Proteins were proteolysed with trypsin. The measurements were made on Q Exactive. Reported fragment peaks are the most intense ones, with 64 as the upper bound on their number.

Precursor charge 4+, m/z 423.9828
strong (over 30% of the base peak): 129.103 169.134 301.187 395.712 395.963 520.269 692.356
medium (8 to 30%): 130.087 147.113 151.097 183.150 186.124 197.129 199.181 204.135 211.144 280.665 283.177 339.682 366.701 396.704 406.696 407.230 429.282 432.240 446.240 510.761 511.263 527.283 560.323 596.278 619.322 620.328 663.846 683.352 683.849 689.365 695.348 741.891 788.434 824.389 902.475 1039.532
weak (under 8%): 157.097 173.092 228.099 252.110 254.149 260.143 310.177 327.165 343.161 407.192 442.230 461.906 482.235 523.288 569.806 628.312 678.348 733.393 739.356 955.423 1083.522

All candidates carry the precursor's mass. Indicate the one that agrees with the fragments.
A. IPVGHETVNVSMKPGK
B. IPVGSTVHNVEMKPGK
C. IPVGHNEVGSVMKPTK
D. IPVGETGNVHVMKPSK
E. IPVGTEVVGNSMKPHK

Which one? B, IPVGSTVHNVEMKPGK. Matches (b and y ions) = 13 for A, 20 for B, 7 for C, 8 for D and 7 for E.

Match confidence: confident
Assigned peaks:
m/z 301.187: y3+
m/z 169.134: PV-CO internal
m/z 129.103: y1-H2O+
m/z 692.356: y13++
m/z 395.963: y15++++ M+1
m/z 395.712: y15++++
m/z 520.269: y9++
m/z 147.113: y1+
m/z 620.328: y11++
m/z 197.129: PV internal
m/z 741.891: y14++
m/z 204.135: y2+
m/z 902.475: y8+
m/z 689.365: y6+
m/z 511.263: y9-H2O++
m/z 130.087: y1-NH3+
m/z 683.849: y13-NH3++
m/z 683.352: y13-H2O++
m/z 663.846: y12++
m/z 527.283: y15+++
m/z 429.282: y4+
m/z 1039.532: y9+
m/z 280.665: y5++
m/z 186.124: y2-H2O+
m/z 283.177: y3-H2O+
m/z 560.323: y5+
m/z 183.150: a2+
m/z 788.434: y7+
m/z 211.144: b2+
m/z 151.097: y3++
m/z 157.097: VG internal
m/z 569.806: y10++
m/z 461.906: y13+++
m/z 260.143: MK internal
m/z 252.110: HN internal
m/z 442.230: PVGST internal
m/z 343.161: NVE internal
m/z 254.149: PVG internal